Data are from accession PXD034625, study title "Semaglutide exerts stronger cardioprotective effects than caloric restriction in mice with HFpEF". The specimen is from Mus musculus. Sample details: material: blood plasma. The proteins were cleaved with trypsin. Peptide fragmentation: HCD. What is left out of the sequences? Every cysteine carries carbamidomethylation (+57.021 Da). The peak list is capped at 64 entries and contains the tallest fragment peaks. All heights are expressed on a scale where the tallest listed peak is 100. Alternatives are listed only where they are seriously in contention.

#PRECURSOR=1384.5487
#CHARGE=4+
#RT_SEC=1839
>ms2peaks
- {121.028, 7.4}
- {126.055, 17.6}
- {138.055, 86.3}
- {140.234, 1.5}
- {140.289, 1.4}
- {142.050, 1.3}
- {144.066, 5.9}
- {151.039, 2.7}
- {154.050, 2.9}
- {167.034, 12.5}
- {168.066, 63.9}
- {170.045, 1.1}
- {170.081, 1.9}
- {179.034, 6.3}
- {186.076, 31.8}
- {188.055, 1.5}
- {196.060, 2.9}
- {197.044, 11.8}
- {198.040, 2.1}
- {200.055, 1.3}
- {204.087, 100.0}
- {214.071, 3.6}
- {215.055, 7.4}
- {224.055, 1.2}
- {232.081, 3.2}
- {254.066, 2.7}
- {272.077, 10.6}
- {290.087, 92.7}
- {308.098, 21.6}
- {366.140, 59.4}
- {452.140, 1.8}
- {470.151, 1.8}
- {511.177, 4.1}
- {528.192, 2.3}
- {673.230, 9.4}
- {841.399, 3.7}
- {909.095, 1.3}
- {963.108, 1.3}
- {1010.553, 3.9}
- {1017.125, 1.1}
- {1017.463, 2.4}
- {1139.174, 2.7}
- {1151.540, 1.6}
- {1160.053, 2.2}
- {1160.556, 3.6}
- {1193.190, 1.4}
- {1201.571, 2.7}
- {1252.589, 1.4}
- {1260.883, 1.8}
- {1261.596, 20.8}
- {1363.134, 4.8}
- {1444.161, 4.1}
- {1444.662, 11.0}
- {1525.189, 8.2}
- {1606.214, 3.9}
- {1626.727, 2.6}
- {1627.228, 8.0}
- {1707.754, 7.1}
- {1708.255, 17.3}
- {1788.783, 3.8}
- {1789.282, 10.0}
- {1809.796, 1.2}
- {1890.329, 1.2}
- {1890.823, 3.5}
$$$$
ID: no confident match